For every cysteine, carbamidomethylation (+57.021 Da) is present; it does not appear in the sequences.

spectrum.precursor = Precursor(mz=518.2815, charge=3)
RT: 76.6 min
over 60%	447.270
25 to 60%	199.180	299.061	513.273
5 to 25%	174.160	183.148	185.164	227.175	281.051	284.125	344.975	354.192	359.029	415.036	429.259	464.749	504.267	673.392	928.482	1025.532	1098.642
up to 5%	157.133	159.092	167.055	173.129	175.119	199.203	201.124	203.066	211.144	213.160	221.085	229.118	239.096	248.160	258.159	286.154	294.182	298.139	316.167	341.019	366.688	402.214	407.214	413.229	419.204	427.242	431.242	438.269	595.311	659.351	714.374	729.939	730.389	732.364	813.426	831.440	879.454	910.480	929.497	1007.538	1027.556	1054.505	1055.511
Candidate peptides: {"LLDSVPPTAIDHFK": "99%"}
PTMs: none; Elemental formula: C72H113N17O21; Calculated monoisotopic mass: 1551.8297 Da; Precursor error: -4.5 ppm; Matched intensity: 31%
Marked peaks:
199.180: a2
227.175: b2
294.182: y2
407.214: y7-H2O 2+
413.229: y3-H2O
431.242: y3
464.749: y8 2+
504.267: y9-H2O 2+
513.273: y9 2+
595.311: int. PPTAID
659.351: y5
730.389: y6
813.426: y7-H2O
831.440: y7
910.480: y8-H2O
928.482: y8
1007.538: y9-H2O
1025.532: y9

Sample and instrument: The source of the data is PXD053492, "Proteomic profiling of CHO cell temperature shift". Organism(s): Cricetulus griseus. Conditions of this sample: strain: CHO-K1 (monoclonal antibody producing); material: cells; medium: SFM-II; treatment: 37 °C (no shift). The digest was prepared with trypsin. Note that the data were acquired on Orbitrap Eclipse with HCD fragmentation.